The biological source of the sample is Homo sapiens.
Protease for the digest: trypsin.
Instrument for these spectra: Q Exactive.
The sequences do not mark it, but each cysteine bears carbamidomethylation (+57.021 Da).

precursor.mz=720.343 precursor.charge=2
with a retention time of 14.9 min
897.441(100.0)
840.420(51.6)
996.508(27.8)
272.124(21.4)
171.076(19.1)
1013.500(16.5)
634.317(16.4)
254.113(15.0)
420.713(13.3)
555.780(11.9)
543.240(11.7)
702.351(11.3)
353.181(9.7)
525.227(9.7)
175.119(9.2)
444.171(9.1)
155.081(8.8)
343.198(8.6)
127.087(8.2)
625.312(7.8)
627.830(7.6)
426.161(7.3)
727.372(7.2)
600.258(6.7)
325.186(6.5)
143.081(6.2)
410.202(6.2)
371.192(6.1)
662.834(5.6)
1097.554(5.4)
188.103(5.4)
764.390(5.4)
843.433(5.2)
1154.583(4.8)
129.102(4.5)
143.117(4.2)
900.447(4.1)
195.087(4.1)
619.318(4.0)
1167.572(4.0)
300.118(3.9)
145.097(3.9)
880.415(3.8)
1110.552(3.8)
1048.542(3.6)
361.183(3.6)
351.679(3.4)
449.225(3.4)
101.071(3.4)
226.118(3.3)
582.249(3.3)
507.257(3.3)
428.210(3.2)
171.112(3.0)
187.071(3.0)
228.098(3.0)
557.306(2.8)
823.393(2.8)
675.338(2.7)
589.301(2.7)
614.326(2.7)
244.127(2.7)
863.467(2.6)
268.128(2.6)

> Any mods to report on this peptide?
Yes, it has oxidation on P3, oxidation on P8 and oxidation on P9.

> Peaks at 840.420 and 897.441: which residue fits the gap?
Spacing 57.021 -> glycine (G), residue mass 57.021.

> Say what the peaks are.
175.119 y1, 361.183 y3, 557.306 y5, 614.326 y6, 727.372 y7, 840.420 y8, 420.713 y8²⁺, 897.441 y9, 449.225 y9²⁺, 996.508 y10, 1097.554 y11, 1154.583 y12, 634.317 y13²⁺, 444.171 b5, 543.240 b6, 600.258 b7, 823.393 y8-NH3, 880.415 y9-NH3, 625.312 y13-H2O²⁺, 426.161 b5-H2O, 525.227 b6-H2O, 582.249 b7-H2O, 127.087 int. GP-CO, 143.081 int. P(+15.99)G-CO, 155.081 int. GP, 171.076 int. P(+15.99)G, 187.071 int. GE, 254.113 int. P(+15.99)GT-H2O, 268.128 int. P(+15.99)GP, 272.124 int. P(+15.99)GT, 371.192 int. P(+15.99)GTV, 428.210 int. P(+15.99)GTVG

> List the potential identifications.
* GDP(+15.99)GTVGP(+15.99)P(+15.99)GPVGER, 0.90

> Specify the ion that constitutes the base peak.
m/z 897.441: y9, the last 9 residues (GPPGPVGER), charge 1+.